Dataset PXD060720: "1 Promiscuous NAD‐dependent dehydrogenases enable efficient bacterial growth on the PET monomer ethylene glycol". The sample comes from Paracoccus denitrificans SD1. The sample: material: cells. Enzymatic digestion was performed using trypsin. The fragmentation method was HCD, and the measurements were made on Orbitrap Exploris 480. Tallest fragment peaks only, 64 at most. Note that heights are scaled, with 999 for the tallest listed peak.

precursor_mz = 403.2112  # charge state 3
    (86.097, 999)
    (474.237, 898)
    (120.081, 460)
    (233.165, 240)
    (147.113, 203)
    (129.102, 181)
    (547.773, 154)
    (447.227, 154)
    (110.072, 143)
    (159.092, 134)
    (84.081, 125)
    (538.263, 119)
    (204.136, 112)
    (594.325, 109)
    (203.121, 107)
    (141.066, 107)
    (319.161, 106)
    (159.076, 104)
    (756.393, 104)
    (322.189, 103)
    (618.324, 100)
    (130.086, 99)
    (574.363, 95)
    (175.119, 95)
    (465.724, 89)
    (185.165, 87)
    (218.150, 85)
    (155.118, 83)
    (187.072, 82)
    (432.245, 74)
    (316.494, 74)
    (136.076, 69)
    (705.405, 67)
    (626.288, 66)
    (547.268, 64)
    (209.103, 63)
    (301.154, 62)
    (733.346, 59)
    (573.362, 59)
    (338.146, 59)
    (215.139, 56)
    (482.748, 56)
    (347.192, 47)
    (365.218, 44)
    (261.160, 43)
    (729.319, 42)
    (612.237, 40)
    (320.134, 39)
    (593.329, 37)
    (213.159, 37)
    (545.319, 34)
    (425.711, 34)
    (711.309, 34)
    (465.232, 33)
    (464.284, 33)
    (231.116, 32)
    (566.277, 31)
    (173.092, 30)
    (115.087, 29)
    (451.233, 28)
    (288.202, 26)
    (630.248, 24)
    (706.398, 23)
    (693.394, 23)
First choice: LFPNREEFR (90%)
Modifications: none; Error: -2.3 ppm; Intensity explained: 47%; Backbone bonds with an ion: 6 of 8; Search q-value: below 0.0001; From protein: DUF112 domain-containing protein (Pden_4402, A1BAC2); Taxon: Paracoccus denitrificans; Neutral mass: 1206.612 Da; Order not shown by the fragments: N4-E6
Assigned peaks:
    (86.097, 999) (Imm-L/I)
    (474.237, 898) (y7(2+))
    (120.081, 460) (Imm-F)
    (233.165, 240) (a2)
    (147.113, 203) (?)
    (129.102, 181) (?)
    (547.773, 154) (y8(2+))
    (447.227, 154) (?)
    (110.072, 143) (?)
    (159.092, 134) (?)
    (84.081, 125) (?)
    (538.263, 119) (?)
    (204.136, 112) (?)
    (594.325, 109) (?)
    (203.121, 107) (?)
    (141.066, 107) (?)
    (319.161, 106) (?)
    (159.076, 104) (?)
    (756.393, 104) (?)
    (322.189, 103) (y2)
    (618.324, 100) (?)
    (130.086, 99) (?)
    (574.363, 95) (?)
    (175.119, 95) (y1)
    (465.724, 89) (y7-NH3(2+))
    (185.165, 87) (?)
    (218.150, 85) (?)
    (155.118, 83) (?)
    (187.072, 82) (?)
    (432.245, 74) (?)
    (316.494, 74) (y7(3+))
    (136.076, 69) (?)
    (705.405, 67) (?)
    (626.288, 66) (PNREE internal)
    (547.268, 64) (?)
    (209.103, 63) (?)
    (301.154, 62) (?)
    (733.346, 59) (?)
    (573.362, 59) (?)
    (338.146, 59) (?)
    (215.139, 56) (?)
    (482.748, 56) (?)
    (347.192, 47) (?)
    (365.218, 44) (?)
    (261.160, 43) (b2)
    (729.319, 42) (?)
    (612.237, 40) (?)
    (320.134, 39) (?)
    (593.329, 37) (?)
    (213.159, 37) (?)
    (545.319, 34) (?)
    (425.711, 34) (y6(2+))
    (711.309, 34) (?)
    (465.232, 33) (y7-H2O(2+))
    (464.284, 33) (?)
    (231.116, 32) (?)
    (566.277, 31) (?)
    (173.092, 30) (?)
    (115.087, 29) (?)
    (451.233, 28) (y3)
    (288.202, 26) (?)
    (630.248, 24) (?)
    (706.398, 23) (?)
    (693.394, 23) (?)
Further peaks fit a co-eluting peptide: IEAHYEVFAK (3+), giving 147.113 y1, 218.150 y2, 365.218 y3, 464.284 y4, 593.329 y5, 756.393 y6